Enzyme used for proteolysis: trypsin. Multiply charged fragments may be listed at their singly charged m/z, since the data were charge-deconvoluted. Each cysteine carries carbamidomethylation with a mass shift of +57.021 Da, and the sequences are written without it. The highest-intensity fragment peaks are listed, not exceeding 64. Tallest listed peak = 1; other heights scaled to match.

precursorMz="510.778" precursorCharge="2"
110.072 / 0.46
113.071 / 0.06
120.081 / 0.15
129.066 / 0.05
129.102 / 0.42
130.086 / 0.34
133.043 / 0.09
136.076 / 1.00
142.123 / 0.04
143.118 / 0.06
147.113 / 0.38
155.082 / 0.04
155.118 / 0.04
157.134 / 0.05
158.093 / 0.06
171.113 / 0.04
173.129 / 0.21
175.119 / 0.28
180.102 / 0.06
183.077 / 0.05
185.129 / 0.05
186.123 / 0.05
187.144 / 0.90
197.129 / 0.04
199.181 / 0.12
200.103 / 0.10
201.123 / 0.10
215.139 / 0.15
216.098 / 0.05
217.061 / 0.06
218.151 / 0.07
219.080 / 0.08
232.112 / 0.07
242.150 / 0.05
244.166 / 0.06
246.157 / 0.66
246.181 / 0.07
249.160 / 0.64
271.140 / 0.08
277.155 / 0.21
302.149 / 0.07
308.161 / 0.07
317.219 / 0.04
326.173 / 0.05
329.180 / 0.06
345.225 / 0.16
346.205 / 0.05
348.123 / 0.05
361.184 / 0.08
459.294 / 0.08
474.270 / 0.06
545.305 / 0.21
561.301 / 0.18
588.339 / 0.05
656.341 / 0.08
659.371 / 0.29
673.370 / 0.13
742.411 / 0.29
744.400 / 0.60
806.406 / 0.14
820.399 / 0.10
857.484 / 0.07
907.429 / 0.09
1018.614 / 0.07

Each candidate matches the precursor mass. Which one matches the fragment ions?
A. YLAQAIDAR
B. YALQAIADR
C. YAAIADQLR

A
b and y ions that find a matching peak: 9 for A, 6 for B and 2 for C.

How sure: high
Ion assignments: 175.119 -> y1 | 246.157 -> y2 | 361.184 -> y3 | 474.270 -> y4 | 545.305 -> y5 | 673.370 -> y6 | 744.400 -> y7 | 857.484 -> y8 | 277.155 -> b2 | 158.093 -> y1-NH3 | 656.341 -> y6-NH3 | 249.160 -> a2 | 271.140 -> internal AQA | 136.076 -> Imm-Y